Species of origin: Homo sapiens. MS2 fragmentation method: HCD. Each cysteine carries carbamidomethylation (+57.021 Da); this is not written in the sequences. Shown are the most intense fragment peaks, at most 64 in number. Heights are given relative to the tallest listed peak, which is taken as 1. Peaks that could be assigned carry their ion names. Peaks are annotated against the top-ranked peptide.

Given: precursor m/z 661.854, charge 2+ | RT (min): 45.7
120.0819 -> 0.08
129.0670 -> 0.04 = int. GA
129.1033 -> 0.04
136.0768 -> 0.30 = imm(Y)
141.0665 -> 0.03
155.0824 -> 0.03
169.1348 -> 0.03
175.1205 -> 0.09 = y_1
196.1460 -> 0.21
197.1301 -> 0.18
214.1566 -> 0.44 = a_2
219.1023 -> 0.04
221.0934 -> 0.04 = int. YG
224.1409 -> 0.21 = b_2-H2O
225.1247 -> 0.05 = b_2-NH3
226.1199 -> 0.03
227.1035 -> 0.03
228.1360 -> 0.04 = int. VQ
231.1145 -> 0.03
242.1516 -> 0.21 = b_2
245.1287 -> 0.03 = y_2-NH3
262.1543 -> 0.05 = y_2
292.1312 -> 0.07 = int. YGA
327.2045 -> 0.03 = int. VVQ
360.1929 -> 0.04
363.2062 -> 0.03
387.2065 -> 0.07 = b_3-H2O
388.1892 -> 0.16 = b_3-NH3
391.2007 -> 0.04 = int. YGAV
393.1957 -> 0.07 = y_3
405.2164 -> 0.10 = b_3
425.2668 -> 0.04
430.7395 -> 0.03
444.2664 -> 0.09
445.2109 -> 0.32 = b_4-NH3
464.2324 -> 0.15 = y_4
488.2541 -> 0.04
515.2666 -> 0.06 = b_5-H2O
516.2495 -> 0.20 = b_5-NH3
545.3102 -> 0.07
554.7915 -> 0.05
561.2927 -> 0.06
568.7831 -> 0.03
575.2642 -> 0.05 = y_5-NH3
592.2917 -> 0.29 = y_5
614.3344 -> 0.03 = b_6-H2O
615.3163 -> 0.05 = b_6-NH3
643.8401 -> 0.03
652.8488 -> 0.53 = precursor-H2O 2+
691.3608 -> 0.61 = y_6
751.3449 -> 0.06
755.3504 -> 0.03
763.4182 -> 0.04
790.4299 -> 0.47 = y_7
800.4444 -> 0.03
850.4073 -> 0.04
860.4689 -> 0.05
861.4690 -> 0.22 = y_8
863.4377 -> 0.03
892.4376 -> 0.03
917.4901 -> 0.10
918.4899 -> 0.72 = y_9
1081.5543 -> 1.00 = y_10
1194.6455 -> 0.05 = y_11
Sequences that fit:
- QLYGAVVQAMSR: 99%
Modifications: none | Bonds covered: 11 of 11 | Species: Homo sapiens | Order not fixed by the main ion series: none